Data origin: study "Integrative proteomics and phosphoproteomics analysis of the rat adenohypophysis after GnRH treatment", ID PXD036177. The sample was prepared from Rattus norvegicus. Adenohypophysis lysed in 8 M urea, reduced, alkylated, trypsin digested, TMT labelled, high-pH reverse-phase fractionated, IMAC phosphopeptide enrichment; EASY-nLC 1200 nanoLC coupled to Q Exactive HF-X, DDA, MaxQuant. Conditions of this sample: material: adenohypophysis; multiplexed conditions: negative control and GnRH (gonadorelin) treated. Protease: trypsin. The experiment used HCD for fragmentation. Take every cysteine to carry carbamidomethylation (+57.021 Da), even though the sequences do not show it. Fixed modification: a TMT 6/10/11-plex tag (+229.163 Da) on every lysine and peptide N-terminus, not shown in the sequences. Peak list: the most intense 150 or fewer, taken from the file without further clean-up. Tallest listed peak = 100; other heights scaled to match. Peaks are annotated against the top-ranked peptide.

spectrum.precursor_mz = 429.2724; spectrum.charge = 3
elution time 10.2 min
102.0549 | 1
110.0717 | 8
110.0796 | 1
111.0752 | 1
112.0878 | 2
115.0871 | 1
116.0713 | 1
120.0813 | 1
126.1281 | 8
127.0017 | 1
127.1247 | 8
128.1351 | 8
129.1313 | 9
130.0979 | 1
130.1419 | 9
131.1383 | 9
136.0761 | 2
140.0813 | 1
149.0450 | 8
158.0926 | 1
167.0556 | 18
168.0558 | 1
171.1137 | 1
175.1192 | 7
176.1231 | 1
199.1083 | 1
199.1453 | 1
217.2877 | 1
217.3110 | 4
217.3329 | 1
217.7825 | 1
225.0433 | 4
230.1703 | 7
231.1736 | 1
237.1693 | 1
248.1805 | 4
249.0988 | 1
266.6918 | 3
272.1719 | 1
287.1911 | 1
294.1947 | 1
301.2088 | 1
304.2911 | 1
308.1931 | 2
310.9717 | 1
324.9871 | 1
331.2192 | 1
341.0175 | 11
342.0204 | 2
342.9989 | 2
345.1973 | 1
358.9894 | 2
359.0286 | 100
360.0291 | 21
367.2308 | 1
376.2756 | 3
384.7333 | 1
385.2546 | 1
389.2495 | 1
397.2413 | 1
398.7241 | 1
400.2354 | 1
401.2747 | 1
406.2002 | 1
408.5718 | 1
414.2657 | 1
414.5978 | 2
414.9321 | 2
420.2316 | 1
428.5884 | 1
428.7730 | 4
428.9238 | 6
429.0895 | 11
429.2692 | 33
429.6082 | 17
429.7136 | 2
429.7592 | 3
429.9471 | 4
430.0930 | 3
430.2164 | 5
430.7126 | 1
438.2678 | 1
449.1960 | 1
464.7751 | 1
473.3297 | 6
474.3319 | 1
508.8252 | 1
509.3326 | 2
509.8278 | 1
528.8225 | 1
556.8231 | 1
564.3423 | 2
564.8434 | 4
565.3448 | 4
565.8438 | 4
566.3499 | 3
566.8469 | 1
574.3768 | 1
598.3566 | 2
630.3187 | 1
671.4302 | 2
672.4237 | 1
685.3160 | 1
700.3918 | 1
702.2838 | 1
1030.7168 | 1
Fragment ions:
376.2756  y1
473.3297  y2
237.1693  y2²⁺
574.3768  y3
671.4302  y4
414.2657  y5²⁺
331.2192  b1
308.1931  b3²⁺
598.3566  b3-NH3
398.7241  b5-NH3²⁺
429.2692  precursor³⁺
112.0878  imm. R-NH3
230.1703  tag ion
126.1281  reporter ion
127.1247  reporter ion
128.1351  reporter ion
129.1313  reporter ion
130.1419  reporter ion
131.1383  reporter ion
231.1736  tag ion iso1
474.3319  y2 iso1
Top hit: TQRPTPK
Confidence: fairly high
Theoretical neutral mass: 1284.7920 Da; Precursor mass error: +2.6 ppm; Cleavages seen: 6 of 6; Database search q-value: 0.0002; Source protein: Similar to human chromosome 8 open reading frame 33 (C7h8orf33, D3ZDG0); Residues: 198-204; Neutral mass: 1284.795 Da; Order not shown by the fragments: none